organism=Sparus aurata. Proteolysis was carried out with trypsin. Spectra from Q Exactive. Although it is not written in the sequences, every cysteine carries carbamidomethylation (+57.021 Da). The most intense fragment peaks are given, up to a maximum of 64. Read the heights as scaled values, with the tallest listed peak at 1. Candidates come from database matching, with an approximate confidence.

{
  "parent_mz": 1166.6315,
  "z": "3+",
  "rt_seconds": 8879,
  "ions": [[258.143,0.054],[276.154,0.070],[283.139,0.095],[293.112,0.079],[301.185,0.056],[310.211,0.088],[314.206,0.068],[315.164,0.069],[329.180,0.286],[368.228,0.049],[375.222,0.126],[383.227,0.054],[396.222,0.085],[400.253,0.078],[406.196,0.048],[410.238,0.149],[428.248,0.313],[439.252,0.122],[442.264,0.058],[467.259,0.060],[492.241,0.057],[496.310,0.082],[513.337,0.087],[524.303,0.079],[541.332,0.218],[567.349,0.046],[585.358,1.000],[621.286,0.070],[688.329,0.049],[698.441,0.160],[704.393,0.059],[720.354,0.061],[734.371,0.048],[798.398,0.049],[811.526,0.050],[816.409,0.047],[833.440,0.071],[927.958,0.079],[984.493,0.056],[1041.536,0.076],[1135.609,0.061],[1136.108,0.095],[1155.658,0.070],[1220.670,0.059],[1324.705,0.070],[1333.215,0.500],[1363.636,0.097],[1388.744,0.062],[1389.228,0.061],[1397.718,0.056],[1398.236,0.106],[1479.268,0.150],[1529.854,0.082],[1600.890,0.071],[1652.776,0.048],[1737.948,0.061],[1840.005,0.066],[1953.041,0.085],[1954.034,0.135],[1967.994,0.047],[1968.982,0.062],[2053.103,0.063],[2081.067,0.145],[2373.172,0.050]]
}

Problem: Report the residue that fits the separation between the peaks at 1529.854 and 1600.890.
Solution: The gap is 71.036, which matches alanine (A), residue mass 71.037.

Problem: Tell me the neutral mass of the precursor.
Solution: Mass (neutral) 3496.873 Da, computed as (m/z − 1.00728) × 3.

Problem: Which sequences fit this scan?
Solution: IVTNIYEPQGIAFVNTHANFLTNELLPLVEK
Confidence in the match: very strong, 99%

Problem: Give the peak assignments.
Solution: 258.143 -> y_2-H2O | 276.154 -> y_2 | 283.139 -> int(PQG) | 293.112 -> int(YE) | 310.211 -> int(PLV) | 314.206 -> b_3 | 315.164 -> int(VTN) | 329.180 -> int(TNI) | 375.222 -> y_3 | 396.222 -> int(PQGI) | 400.253 -> a_4 | 406.196 -> int(IYE) | 410.238 -> b_4-H2O | 428.248 -> b_4 | 439.252 -> int(PLVE) | 467.259 -> int(PQGIA) | 492.241 -> int(TNIY) | 513.337 -> a_5 | 524.303 -> b_5-NH3 | 541.332 -> b_5 | 567.349 -> y_5-H2O | 585.358 -> y_5 | 698.441 -> y_6 | 704.393 -> b_6 | 811.526 -> y_7 | 816.409 -> b_7-NH3 | 833.440 -> b_7 | 1135.609 -> y_20²⁺ | 1136.108 -> y_20²⁺ 13C | 1155.658 -> y_10 | 1220.670 -> y_22²⁺ | 1324.705 -> y_24-NH3²⁺ | 1333.215 -> y_24²⁺ | 1388.744 -> y_25-H2O²⁺ | 1389.228 -> y_25-NH3²⁺ | 1479.268 -> y_26²⁺ | 1529.854 -> y_13 | 1600.890 -> y_14 | 1737.948 -> y_15 | 1953.041 -> y_17 | 1954.034 -> y_17 13C

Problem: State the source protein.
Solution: Inter-alpha-trypsin inhibitor heavy chain H3 (ITIH3, A0A671VC43), residues 198 to 228.

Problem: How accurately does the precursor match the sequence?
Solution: Calculated m/z 1166.6275 implies an error of +3.4 ppm.

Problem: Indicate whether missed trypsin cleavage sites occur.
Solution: Missed cleavages: none.